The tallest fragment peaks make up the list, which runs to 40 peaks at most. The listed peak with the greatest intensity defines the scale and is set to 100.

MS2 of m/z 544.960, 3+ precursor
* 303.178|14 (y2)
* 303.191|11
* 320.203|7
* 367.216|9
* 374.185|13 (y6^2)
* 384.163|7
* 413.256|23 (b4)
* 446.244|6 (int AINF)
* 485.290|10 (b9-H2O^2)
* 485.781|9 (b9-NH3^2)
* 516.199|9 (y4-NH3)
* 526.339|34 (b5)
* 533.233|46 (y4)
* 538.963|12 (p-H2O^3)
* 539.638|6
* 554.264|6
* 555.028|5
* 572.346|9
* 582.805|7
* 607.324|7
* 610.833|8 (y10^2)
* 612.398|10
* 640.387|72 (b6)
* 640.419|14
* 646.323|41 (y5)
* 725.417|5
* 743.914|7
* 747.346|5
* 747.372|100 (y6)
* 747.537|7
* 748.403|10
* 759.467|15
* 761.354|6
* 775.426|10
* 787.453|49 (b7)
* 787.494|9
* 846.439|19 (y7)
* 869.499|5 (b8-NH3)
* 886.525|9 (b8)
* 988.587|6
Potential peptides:
1. K[Carbamidomethyl]GVAINFVTLDDQR, 0.50
2. [Carbamidomethyl]-KGVAINFVTLDDQR, 0.15

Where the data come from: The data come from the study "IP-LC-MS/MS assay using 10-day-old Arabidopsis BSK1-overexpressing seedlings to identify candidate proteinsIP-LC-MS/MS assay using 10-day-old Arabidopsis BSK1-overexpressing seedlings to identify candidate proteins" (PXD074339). Taxonomy: Arabidopsis thaliana. Conditions of this sample: material: seedlings; time: 10 days; extract: anti-GFP immunoprecipitation. Digestion was done with trypsin. Setup: timsTOF Pro, CID.